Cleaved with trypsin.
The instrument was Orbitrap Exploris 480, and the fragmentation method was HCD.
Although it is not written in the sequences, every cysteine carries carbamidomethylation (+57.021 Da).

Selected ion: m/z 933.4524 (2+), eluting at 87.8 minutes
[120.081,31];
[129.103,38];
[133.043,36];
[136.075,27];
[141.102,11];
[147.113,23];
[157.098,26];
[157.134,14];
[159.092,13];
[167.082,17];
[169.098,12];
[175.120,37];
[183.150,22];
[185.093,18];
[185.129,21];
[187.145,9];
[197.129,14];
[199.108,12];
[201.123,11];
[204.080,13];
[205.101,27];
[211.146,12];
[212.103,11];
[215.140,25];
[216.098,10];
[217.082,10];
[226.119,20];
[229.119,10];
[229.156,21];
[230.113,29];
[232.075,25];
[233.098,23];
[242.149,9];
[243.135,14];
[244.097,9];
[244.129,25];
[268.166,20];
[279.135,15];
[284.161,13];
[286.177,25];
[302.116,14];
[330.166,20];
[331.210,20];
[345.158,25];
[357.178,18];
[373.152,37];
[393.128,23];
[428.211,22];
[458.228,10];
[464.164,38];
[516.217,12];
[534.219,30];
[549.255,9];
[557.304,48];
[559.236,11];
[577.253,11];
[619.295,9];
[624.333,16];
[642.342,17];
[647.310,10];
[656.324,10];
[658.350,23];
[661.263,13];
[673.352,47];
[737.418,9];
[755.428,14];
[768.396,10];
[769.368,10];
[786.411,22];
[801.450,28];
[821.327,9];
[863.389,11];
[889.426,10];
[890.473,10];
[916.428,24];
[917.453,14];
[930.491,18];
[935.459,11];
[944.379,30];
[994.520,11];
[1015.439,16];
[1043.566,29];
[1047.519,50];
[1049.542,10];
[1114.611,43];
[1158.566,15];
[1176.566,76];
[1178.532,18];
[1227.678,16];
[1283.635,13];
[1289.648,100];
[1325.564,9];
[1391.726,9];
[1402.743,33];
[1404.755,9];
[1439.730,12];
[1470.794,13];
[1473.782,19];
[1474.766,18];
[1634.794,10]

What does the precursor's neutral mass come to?
1864.890 Da, where the mass equals 2 times (m/z − 1.00728).

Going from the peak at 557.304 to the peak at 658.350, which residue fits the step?
It works out to 101.046, which fits threonine (T) (residue mass 101.048).

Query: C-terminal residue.
R, arginine.

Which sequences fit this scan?
  TMCAILENFQTPEGVR (confidence 0.99)

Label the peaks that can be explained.
mz,ion
120.081,imm(F)
133.043,imm(C(cam))
175.120,y1
205.101,a2
233.098,b2
331.210,y3
345.158,int. CAI
357.178,int. LEN
393.128,b3
464.164,b4
549.255,a5
557.304,y5
559.236,b5-H2O
577.253,b5
658.350,y6
768.396,y7-H2O
786.411,y7
1047.519,y9
1158.566,y10-H2O
1176.566,y10
1289.648,y11
1402.743,y12
1473.782,y13

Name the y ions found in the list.
y1, y3, y5, y6, y7, y9, y10, y11, y12 and y13.

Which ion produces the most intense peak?
For m/z 1289.648, the assignment is y11: the last 11 residues (LENFQTPEGVR), charge 1+.